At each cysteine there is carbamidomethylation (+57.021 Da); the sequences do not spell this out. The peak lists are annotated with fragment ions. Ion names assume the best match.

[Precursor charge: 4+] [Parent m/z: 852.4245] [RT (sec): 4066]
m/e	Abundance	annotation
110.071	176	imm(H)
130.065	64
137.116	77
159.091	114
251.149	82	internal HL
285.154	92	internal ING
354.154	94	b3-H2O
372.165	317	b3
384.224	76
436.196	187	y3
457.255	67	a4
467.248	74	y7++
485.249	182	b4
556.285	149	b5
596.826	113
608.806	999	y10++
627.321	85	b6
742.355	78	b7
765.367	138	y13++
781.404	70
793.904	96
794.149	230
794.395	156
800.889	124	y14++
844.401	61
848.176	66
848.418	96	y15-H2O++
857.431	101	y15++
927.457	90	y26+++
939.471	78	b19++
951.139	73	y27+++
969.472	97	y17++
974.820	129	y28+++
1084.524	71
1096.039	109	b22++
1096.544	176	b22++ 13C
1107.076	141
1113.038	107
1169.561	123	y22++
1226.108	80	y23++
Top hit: FSHLAADTIINGGATSHLAPTDPADRLIDTCR
How sure: 90%
Other candidates: none
PTMs: only the fixed ones; Chemical formula: C145H232N44O49S; Monoisotopic mass: 3405.6736 Da; Protein match: Huntingtin-interacting protein 1-related protein (HIP1R, O75146); Residues: 695-726; Taxon: Homo sapiens; Measured neutral mass: 3405.669 Da

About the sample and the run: The origin of the sample is Homo sapiens. The protein sample was treated with trypsin for digestion. Tandem mass spectra were obtained by HCD.